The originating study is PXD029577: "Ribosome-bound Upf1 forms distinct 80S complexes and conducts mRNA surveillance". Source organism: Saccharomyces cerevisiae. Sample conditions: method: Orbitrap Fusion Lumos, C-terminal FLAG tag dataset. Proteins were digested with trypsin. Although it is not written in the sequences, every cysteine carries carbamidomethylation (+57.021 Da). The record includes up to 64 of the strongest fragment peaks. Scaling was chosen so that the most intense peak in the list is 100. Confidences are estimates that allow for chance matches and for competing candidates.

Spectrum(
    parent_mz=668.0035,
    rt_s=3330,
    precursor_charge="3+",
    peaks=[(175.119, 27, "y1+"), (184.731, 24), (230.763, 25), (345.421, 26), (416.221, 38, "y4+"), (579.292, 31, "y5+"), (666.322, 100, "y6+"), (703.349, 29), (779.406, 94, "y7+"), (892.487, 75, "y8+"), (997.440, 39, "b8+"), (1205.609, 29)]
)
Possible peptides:
1. YSLEDFQNIIISYGPSR - highly likely
Theoretical neutral mass: 2000.9844 Da
Precursor mass error: +2.2 ppm
Cleavages seen: 7 of 16
Protein: Nucleoporin NIC96 (NIC96, P34077)
Location: 457-473
Measured neutral mass: 2000.989 Da